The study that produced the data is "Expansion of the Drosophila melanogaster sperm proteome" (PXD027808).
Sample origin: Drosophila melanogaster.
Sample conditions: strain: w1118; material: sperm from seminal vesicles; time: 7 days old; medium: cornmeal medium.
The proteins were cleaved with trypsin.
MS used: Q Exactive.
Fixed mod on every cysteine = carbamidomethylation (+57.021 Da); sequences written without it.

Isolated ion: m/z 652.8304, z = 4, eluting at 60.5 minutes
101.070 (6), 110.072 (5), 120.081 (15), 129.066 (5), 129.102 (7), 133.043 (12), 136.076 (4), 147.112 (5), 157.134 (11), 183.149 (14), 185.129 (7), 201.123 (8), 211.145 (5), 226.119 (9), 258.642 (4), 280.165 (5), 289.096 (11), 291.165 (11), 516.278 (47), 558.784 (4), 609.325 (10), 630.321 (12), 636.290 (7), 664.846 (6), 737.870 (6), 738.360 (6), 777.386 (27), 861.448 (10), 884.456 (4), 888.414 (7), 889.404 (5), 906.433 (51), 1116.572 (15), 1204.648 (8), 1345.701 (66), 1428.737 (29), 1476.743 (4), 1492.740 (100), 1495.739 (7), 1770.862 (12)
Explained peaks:
101.070,a2+
110.072,imm. H
120.081,imm. F
129.066,b2+
129.102,y1-H2O+
133.043,imm. C(cam)
147.112,y1+
183.149,internal PL-CO
201.123,internal VT
211.145,internal PL
226.119,internal PQ
258.642,y5++
289.096,b3+
291.165,y3+
516.278,y5+
558.784,y10++
609.325,b12++
630.321,y6+
636.290,b6+
664.846,b13-NH3++
737.870,b14-H2O++
738.360,b14-NH3++
777.386,y7+
888.414,y8-H2O+
889.404,y8-NH3+
906.433,y8+
1116.572,y10+
1345.701,b13+
1428.737,b14-CH4SO+
1492.740,b14+
1770.862,y16-NH3+
Proposed peptides:
1) AGCPLHGKPVTVQM[+15.9949]PLEFNPQSGK (confidence 99%)
Mods: oxidation on M14; Molecular formula: C114H182N32O34S2; Calculated mass: 2607.2938 Da; Intensity explained: 90%; Bonds covered: 12 of 23; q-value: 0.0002; Measured neutral mass: 2607.292 Da; Residues whose order the peaks leave open: A1-G2, P4-H6, G7-V12, P15-L16, P20-Q21, S22-G23